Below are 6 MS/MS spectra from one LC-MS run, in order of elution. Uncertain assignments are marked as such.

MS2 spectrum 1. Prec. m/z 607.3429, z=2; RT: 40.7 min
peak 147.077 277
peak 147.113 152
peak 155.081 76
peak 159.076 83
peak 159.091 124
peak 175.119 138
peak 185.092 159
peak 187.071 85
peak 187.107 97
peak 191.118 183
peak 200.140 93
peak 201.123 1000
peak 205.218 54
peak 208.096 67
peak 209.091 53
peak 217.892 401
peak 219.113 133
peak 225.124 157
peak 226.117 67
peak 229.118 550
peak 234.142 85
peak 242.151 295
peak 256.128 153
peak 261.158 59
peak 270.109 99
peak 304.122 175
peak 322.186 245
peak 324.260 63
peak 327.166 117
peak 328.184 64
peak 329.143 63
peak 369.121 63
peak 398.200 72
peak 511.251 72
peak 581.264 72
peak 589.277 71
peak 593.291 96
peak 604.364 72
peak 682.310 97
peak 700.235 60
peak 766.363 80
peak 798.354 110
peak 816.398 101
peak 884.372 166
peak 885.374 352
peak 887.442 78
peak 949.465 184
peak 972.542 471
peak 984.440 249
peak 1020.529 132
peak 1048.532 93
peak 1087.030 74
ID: LQPGDVAAITTK [0.90]
Peak annotations: 147.113 [y1]; 225.124 [b2-NH3]; 242.151 [b2]; 511.251 [b5]; 593.291 [b6-NH3]; 604.364 [y6]; 972.542 [y10]

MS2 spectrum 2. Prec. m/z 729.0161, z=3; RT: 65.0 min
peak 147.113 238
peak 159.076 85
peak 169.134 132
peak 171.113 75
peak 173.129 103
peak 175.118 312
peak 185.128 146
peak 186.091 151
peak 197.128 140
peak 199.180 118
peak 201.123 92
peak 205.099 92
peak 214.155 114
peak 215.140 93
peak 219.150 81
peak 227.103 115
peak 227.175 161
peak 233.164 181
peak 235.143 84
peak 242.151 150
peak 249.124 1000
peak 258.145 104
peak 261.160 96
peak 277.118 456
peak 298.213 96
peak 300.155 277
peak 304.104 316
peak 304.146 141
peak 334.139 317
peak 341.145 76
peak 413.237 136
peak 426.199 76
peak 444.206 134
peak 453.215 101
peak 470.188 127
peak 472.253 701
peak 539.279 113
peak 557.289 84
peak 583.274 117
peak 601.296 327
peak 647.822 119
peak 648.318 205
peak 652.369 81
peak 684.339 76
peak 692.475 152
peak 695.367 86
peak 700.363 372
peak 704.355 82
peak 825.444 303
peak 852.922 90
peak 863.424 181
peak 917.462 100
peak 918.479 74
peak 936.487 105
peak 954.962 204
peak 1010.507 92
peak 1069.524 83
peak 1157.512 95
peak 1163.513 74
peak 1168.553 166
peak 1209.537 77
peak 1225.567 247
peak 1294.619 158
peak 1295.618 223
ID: FEGFIQTHGGTFYVEPAER [0.99]
Peak annotations: 159.076 [internal GT]; 175.118 [y1]; 205.099 [internal GF]; 214.155 [internal IQ-CO]; 227.103 [internal EP]; 233.164 [internal FI-CO]; 242.151 [internal IQ]; 249.124 [a2]; 261.160 [internal FI]; 277.118 [b2]; 334.139 [b3]; 472.253 [y4]; 583.274 [y5-H2O]; 601.296 [y5]; 700.363 [y6]; 852.922 [y15 2+]; 863.424 [y7]; 917.462 [y16-H2O 2+]; 954.962 [y17 2+]; 1010.507 [y8]; 1168.553 [y10]; 1225.567 [y11]

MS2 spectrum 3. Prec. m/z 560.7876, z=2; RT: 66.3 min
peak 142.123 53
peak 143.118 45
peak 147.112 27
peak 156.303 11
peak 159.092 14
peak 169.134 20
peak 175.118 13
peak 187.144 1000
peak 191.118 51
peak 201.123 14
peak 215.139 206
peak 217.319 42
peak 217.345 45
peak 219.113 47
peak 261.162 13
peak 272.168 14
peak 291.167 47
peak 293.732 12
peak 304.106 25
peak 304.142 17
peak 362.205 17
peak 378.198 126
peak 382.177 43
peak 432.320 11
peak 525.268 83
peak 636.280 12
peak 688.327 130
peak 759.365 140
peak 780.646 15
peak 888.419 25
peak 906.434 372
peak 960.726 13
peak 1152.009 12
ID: TIFAYFSGSK [0.99]
Peak annotations: 147.112 [y1]; 187.144 [a2]; 191.118 [internal FA-CO]; 215.139 [b2]; 219.113 [internal FA]; 261.162 [internal IF]; 291.167 [y3]; 362.205 [b3]; 378.198 [y4]; 382.177 [internal FAY]; 525.268 [y5]; 688.327 [y6]; 759.365 [y7]; 888.419 [y8-H2O]; 906.434 [y8]

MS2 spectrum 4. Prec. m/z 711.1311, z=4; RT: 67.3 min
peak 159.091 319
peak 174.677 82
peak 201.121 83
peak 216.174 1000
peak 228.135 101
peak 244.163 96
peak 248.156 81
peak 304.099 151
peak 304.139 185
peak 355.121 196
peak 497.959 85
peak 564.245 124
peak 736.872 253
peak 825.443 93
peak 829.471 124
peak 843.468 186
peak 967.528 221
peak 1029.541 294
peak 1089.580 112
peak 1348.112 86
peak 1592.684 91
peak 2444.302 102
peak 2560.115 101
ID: LIRPEYAWIVQPASGAVYDRPGASPK [0.60]; else another sequence or form [0.40]
Peak annotations: 159.091 [Imm-W]; 228.135 [internal GAV]; 244.163 [y2]; 736.872 [y15 2+]; 843.468 [b7]; 1029.541 [b8]

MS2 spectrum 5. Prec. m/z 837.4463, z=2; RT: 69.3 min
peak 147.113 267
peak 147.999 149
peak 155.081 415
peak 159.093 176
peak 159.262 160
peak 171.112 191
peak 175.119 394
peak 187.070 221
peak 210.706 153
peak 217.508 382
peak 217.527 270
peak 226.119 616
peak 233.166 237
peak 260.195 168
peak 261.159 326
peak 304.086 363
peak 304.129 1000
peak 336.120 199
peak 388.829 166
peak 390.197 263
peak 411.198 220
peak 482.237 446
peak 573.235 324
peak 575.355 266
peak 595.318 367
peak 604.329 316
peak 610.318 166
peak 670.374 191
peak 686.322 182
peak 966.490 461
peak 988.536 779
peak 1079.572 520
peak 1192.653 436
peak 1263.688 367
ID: TATHALITGLEEYVR [0.90]
Peak annotations: 155.081 [b2-H2O]; 175.119 [y1]; 411.198 [b4]; 482.237 [b5]; 595.318 [b6]; 610.318 [b12-H2O 2+]; 966.490 [y8]; 1079.572 [y9]; 1192.653 [y10]; 1263.688 [y11]

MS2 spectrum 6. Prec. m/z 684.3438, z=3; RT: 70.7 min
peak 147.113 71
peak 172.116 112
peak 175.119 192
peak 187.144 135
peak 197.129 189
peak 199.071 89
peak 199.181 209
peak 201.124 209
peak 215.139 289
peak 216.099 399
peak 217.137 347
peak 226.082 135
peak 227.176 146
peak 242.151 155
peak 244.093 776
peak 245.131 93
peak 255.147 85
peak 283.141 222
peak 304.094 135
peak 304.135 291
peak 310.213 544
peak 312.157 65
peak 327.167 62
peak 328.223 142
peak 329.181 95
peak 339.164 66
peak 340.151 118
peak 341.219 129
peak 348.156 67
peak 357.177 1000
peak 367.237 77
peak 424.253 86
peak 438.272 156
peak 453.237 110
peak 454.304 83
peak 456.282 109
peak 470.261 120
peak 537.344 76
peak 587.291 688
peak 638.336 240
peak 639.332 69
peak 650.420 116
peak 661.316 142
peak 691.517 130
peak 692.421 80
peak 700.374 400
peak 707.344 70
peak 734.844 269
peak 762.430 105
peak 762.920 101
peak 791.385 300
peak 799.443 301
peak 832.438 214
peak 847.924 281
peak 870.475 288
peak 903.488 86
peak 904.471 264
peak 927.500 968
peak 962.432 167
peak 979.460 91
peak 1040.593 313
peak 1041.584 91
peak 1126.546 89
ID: NELLLFEAAAPEDSGRYR [0.90]
Peak annotations: 175.119 [y1]; 216.099 [a2]; 226.082 [b2-H2O]; 244.093 [b2]; 329.181 [a3]; 339.164 [b3-H2O]; 340.151 [b3-NH3]; 348.156 [internal FEA]; 357.177 [b3]; 453.237 [b4-NH3]; 470.261 [b4]; 638.336 [y5]; 661.316 [y12 2+]; 734.844 [y13 2+]; 791.385 [y14 2+]; 847.924 [y15 2+]; 904.471 [y16 2+]; 962.432 [y8-NH3]; 979.460 [y8]
Probably mixed in: ITIIGAVLPSGGNR, 2+, precursor 684.40. Ions: 215.139 [b2]; 328.223 [b3]; 587.291 [y6]; 700.374 [y7]; 799.443 [y8]; 870.475 [y9]; 927.500 [y10]

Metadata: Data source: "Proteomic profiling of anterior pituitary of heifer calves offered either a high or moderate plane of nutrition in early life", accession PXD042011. The sample under study is from Bos taurus. Recorded for this sample: material: anterior pituitary; time: 21 weeks of age. Digestion was done with trypsin. MS2 spectra: HCD, acquired on Q Exactive HF.